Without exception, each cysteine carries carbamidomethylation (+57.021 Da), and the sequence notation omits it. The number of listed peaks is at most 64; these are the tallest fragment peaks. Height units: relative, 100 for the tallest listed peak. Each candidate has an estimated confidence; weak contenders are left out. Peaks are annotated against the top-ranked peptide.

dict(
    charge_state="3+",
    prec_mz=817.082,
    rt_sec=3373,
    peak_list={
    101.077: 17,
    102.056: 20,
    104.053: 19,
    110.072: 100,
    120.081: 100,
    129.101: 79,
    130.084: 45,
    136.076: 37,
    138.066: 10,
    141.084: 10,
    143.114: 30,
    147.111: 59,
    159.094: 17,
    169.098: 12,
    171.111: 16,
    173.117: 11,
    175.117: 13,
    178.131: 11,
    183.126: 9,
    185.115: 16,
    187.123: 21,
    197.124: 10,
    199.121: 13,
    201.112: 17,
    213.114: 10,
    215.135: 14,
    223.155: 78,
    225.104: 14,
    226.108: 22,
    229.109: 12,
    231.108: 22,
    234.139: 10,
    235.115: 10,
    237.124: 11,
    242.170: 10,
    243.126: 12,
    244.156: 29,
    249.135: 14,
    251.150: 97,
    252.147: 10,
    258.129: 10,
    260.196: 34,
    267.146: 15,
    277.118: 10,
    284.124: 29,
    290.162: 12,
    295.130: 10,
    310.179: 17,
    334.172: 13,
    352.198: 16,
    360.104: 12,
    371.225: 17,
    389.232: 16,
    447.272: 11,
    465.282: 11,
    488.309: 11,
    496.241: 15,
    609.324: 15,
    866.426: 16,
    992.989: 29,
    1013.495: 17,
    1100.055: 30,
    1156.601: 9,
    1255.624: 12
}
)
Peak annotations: 147.111 = y1+, 260.196 = y2+, 488.309 = y4+, 992.989 = y16++, 1100.055 = y18++, 1156.601 = y19++, 251.150 = b2+, 352.198 = b3+, 465.282 = b4+, 129.101 = y1-H2O+, 130.084 = y1-NH3+, 371.225 = y3-H2O+, 447.272 = b4-H2O+, 1255.624 = b10-NH3+, 223.155 = a2+, 102.056 = immonium E, 110.072 = immonium H, 120.081 = immonium F, 136.076 = immonium Y
Sequences that fit:
  HLTIPYFRDEELSCTVVELK [probable]
Mods: only the fixed ones; Chemical formula: C110H173N27O34S; Matched intensity: 55%; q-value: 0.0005; Protein match: Alpha-1-antichymotrypsin (SERPINA3, P01011); Order not shown by the fragments: P5-V16, V17-E18

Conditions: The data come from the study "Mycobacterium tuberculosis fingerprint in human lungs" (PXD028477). The study's record names Homo sapiens and Mycobacterium tuberculosis H37Rv. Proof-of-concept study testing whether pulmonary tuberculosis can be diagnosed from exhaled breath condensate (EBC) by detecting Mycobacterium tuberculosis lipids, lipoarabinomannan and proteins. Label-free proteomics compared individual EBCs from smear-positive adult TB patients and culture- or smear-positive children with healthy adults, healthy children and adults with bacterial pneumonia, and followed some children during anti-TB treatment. Conditions of this sample: material: exhaled breath condensate; extract: total protein, trypsin digest. The digest was prepared with trypsin. Spectra were acquired on Q Exactive HF-X.